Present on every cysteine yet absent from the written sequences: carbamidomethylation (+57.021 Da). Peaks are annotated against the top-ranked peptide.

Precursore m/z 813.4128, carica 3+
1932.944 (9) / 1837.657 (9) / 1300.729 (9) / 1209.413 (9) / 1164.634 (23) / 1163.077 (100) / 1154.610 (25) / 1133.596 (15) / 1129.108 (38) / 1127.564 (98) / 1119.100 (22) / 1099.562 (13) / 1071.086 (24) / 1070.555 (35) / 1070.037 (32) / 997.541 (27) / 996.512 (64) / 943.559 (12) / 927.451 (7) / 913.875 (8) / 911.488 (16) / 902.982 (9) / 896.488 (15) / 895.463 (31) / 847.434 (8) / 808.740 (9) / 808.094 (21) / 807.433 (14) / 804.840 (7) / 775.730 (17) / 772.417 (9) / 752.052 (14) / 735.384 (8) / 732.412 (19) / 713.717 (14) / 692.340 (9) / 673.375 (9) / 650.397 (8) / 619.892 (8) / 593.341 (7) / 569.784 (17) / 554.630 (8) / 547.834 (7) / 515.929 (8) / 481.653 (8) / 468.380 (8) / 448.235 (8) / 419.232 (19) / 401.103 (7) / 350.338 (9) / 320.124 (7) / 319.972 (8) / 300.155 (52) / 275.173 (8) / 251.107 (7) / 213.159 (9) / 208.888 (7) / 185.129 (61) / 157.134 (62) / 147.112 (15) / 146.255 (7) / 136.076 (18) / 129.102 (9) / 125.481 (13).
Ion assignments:
y21(2+) 1163.077
y20(2+) 1127.564
y18(2+) 996.512
a2 157.134
b2 185.129
b3 300.155
y19(2+) 1070.037
y8 895.463
y7 732.412
imm(Y) 136.076
y10(2+) 569.784
y1 147.112
y1-H2O 129.102
internal VI 213.159
y3 275.173
y8(2+) 448.235
b11(2+) 593.341
internal DFG 320.124
Best hit: IADFGLARVIEDNEYTAREGAK
Posterior probability: 90%
Elemental formula: C106H168N30O36
Precursor mass error: -2.9 ppm
Measured neutral mass: 2437.217 Da
Order not shown by the fragments: G5-E11, N13-E14, T16-E19, G20-A21

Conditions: Sample: Homo sapiens. For digestion, trypsin was used. Which fragmentation method? HCD.